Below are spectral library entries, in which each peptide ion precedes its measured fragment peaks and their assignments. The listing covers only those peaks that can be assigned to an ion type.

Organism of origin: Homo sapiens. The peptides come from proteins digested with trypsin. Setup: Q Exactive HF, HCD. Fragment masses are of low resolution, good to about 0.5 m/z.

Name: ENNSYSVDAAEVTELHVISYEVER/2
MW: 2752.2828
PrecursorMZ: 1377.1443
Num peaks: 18
136.2 26 imm(Y)
175.2 23 y1+
226.2 30 b2-H2O+
244.1 28 b2+
341.2 28 b3-NH3+
358.3 28 b3+
386.3 22 y3-NH3+
427.2 51 b4-H2O+
445.2 29 b4+
532.2 27 y4+
695.5 37 y5+
782.5 77 y6+
895.6 100 y7+
1131.6 58 y9+
1244.8 63 y10+
1312.8 35 y23++
1373.7 23 y11+
1474.7 38 y12+
Reliability: 0.99

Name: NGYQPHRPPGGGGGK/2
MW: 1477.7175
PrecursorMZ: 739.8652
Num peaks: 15
129.1 18 y1-H2O+
136.0 43 imm(Y)
172.1 18 b2+
335.1 59 b3+
509.0 30 y11++
529.3 19 y7+
626.4 51 y8+
627.5 13 y8+ 13C
730.9 72 precursor-H2O++
782.5 29 y9+
853.3 20 b7+
919.6 20 y10+
1016.6 100 y11+
1017.5 31 y11+ 13C
1144.7 17 y12+
Reliability: 0.99

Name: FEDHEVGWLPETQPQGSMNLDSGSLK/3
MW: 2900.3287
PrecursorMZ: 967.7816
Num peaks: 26
129.1 36 y1-H2O+
147.1 36 y1+
260.2 24 y2+
347.3 31 y3+
491.3 50 y5+
511.3 24 b4-H2O+
529.1 34 b4+
606.3 42 y6+
658.3 83 b5+
659.2 28 b5+ 13C
667.4 34 y13++
719.5 26 y7+
729.3 24 a6+
757.4 51 b6+
814.4 58 b7+
833.5 32 y8+ or b14++
1000.4 87 b8+
1001.4 32 b8+ 13C
1051.5 21 y10+
1108.5 58 y11+
1109.5 28 y11+ 13C
1113.4 85 b9+
1114.5 35 b9+ 13C
1219.5 24 y12-NH3+
1333.7 100 y13+
1334.6 53 y13+ 13C
Reliability: 0.99

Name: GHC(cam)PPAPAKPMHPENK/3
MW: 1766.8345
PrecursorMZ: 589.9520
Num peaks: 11
129.1 58 y1-H2O+
147.2 24 y1+
178.1 21 b3++ or b2-NH3+
195.1 56 b2+
244.2 38 y4++ or y2-NH3+
261.2 20 y2+
355.1 48 b3+
487.2 39 y4+
525.3 100 y14+++
571.3 31 y15+++
852.5 34 y7+
Reliability: 0.99